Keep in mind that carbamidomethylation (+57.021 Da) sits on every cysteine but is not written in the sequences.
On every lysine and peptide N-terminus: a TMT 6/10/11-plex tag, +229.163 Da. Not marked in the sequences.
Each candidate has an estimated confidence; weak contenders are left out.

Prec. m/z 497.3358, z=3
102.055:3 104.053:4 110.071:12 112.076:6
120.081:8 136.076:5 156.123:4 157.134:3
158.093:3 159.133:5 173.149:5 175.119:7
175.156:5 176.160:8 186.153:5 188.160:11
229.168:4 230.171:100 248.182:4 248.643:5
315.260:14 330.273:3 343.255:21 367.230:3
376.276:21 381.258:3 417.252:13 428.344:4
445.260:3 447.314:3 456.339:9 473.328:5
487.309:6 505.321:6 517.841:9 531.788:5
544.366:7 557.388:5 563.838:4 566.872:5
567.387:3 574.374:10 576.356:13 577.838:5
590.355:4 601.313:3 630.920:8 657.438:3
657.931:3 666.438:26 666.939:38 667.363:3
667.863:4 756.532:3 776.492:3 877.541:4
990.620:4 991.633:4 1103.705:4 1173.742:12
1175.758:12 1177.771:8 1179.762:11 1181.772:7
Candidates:
  LITKAEK [confident]
Mods: only the fixed ones | Elemental formula: C60[13C]12H127N12[15N]3O17 | Calculated mass: 1488.9848 Da | Mass error: +0.5 ppm | Explained intensity: 39% | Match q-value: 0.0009 | Protein's organism: Mus musculus | Neutral mass: 1488.986 Da
Peak assignments: [(102.055, "imm E"), (230.171, "intact tag"), (315.260, "a1"), (343.255, "b1"), (376.276, "y1"), (428.344, "a2"), (456.339, "b2"), (487.309, "y2-H2O"), (505.321, "y2"), (557.388, "b3"), (574.374, "y6^2+"), (576.356, "y3")]

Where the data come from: Origin (species): Mus musculus. Conditions of this sample: strain: C3H/10T1/2; material: cell lysate; extract: 4xS1m aptamer RNA pulldown, RNase A eluate. Digestion was done with trypsin. The peptide ions were fragmented by HCD; the mass spectrometer was LTQ Orbitrap Elite.